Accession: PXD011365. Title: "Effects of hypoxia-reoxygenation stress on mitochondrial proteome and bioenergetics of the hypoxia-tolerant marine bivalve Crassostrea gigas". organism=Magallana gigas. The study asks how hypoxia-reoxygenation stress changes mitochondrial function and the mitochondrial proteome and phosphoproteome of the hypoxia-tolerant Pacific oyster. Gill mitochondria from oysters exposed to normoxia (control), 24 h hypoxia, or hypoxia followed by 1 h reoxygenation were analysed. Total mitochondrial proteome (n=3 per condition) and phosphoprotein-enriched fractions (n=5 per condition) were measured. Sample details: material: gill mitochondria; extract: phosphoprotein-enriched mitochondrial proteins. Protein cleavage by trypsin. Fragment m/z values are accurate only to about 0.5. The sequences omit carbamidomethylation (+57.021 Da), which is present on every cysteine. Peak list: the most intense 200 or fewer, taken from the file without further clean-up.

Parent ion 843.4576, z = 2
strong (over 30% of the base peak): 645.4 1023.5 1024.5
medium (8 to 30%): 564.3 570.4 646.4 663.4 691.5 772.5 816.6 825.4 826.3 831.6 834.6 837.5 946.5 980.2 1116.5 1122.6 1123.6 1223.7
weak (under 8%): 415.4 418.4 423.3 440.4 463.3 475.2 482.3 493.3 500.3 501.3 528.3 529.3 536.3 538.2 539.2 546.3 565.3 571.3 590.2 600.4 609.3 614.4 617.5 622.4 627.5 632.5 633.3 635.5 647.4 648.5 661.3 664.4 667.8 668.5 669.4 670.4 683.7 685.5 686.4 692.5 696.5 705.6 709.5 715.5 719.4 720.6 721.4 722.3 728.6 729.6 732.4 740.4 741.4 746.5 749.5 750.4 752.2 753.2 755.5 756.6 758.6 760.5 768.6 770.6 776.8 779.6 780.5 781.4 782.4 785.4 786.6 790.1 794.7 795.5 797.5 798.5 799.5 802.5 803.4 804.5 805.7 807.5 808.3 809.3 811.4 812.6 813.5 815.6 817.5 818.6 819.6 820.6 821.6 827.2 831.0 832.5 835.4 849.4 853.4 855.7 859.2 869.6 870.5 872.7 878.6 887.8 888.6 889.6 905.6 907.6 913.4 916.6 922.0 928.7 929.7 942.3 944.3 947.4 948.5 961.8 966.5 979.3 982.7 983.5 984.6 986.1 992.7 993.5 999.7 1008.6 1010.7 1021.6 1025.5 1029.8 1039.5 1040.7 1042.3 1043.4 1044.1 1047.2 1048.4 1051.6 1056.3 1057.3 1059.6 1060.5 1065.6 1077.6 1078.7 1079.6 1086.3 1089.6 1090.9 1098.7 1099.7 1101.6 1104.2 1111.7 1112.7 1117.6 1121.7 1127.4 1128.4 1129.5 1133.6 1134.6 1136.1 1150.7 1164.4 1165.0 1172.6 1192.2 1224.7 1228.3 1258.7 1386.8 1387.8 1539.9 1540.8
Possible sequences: {"AVEYTVWPAVFLYK": 0.90}
Calculated mass: 1684.8865 Da
Precursor error: +8.4 ppm
Share of listed intensity explained: 40%
Bonds covered: 9 of 13
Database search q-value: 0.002
Observed mass: 1684.901 Da
Stretches of unproven order: A1-Y4, L12-Y13
What each peak is: 423.3 = y3 | 463.3 = b4 | 536.3 = a5 | 564.3 = b5 | 565.3 = b5 M+1 | 570.4 = y4 | 571.3 = y4 M+1 | 645.4 = b6-H2O | 646.4 = b6-H2O M+1 | 663.4 = b6 | 664.4 = b6 M+1 | 669.4 = y5 | 670.4 = y5 M+1 | 740.4 = y6 | 741.4 = y6 M+1 | 834.6 = prec-H2O++ | 837.5 = y7 | 849.4 = b7 | 946.5 = b8 | 947.4 = b8 M+1 | 1023.5 = y8 | 1024.5 = y8 M+1 | 1116.5 = b10 | 1117.6 = b10 M+1 | 1122.6 = y9 | 1123.6 = y9 M+1 | 1223.7 = y10 | 1224.7 = y10 M+1 | 1539.9 = b13